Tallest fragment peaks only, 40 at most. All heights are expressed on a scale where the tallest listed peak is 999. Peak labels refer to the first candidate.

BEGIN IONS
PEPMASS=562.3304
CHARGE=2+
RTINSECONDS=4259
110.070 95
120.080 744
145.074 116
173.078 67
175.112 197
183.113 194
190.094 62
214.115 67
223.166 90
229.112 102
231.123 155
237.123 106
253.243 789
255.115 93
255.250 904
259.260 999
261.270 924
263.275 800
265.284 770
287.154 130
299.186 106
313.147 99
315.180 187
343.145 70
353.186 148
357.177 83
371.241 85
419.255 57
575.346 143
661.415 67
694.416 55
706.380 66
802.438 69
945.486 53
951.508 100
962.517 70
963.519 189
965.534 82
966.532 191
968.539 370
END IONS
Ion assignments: b1 at 419.255, b3 at 575.346, imm F at 120.080
What it could be:
  (tmtpro)-NVGFQVR, probability 75%

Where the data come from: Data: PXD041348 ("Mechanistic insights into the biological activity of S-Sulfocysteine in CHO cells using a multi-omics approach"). The sample was obtained from Cricetulus griseus. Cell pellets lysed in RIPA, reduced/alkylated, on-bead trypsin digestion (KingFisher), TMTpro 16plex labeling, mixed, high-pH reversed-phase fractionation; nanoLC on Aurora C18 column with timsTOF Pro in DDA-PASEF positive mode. Sample conditions: run type: fraction series; strain: CHO-K1 GS; material: cells; extract: tryptic peptides, high pH reversed-phase fraction; fraction: fraction 3. Digestion of the proteins employed trypsin. Instrument = timsTOF Pro.